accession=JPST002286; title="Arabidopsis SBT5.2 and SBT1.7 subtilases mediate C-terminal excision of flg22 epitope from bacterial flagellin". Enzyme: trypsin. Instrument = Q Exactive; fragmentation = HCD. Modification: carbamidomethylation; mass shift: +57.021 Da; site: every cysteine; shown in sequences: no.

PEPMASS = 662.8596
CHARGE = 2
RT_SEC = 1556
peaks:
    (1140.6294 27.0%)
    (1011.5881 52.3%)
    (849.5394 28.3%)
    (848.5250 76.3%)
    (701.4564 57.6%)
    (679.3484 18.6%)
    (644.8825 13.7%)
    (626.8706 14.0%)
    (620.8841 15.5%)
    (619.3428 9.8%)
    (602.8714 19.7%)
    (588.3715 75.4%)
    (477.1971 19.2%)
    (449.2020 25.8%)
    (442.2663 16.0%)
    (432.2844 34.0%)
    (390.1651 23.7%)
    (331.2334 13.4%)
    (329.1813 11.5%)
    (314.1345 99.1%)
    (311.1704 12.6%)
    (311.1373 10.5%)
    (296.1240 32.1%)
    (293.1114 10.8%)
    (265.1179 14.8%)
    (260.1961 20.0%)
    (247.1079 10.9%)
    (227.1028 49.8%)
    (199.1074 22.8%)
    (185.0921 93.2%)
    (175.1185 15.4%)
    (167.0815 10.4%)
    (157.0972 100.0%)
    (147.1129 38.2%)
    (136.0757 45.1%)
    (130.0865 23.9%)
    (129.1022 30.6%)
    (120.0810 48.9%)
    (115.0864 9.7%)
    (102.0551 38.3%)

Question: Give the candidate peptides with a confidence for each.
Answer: SPEYFIGVTAIK
Reliability: secure, 99%
Lower-ranked matches: n/a

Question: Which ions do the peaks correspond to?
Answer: 102.0551 E immonium | 120.0810 F immonium | 129.1022 y1-H2O+ | 130.0865 y1-NH3+ | 136.0757 Y immonium | 147.1129 y1+ | 157.0972 a2+ | 167.0815 b2-H2O+ | 185.0921 b2+ | 199.1074 PE-CO internal | 227.1028 PE internal | 260.1961 y2+ | 265.1179 EY-CO internal | 293.1114 EY internal | 296.1240 b3-H2O+ | 311.1373 YF internal | 314.1345 b3+ | 329.1813 GVTA internal | 331.2334 y3+ | 390.1651 PEY internal | 432.2844 y4+ | 449.2020 a4+ | 477.1971 b4+ | 588.3715 y6+ | 619.3428 y11++ | 701.4564 y7+ | 848.5250 y8+ | 1011.5881 y9+ | 1140.6294 y10+